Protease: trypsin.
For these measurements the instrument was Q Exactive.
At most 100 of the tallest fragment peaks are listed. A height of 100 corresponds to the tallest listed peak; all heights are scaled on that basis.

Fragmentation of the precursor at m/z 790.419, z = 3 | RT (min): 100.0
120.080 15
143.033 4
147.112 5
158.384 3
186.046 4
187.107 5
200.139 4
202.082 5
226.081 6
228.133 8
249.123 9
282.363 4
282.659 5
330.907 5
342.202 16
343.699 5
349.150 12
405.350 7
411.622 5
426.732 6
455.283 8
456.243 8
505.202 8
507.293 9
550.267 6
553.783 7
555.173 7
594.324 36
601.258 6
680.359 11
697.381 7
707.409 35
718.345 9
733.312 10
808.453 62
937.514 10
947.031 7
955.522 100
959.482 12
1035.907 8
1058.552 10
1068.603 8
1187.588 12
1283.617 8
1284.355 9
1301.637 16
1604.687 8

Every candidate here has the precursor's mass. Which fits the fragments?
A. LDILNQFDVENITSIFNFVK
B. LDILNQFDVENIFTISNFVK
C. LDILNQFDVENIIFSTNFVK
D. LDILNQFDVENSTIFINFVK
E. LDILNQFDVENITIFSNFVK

B
Count the b and y ions that match: 11 for A, 14 for B, 11 for C, 10 for D and 12 for E.

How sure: 99%
Ions assigned:
m/z 955.522: y8
m/z 808.453: y7
m/z 594.324: y5
m/z 707.409: y6
m/z 342.202: b3
m/z 1301.637: b11
m/z 120.080: immonium F
m/z 349.150: internal-SNF
m/z 959.482: b8
m/z 1187.588: b10
m/z 680.359: b6-NH3
m/z 937.514: y8-H2O
m/z 1058.552: b9
m/z 507.293: y4
m/z 249.123: internal-FT
m/z 1068.603: y9
m/z 1283.617: b11-H2O
m/z 455.283: b4
m/z 505.202: internal-NQFD
m/z 228.133: internal-LN
m/z 456.243: internal-DILN
m/z 697.381: b6
m/z 147.112: y1
m/z 202.082: internal-SN
m/z 200.139: internal-LN-CO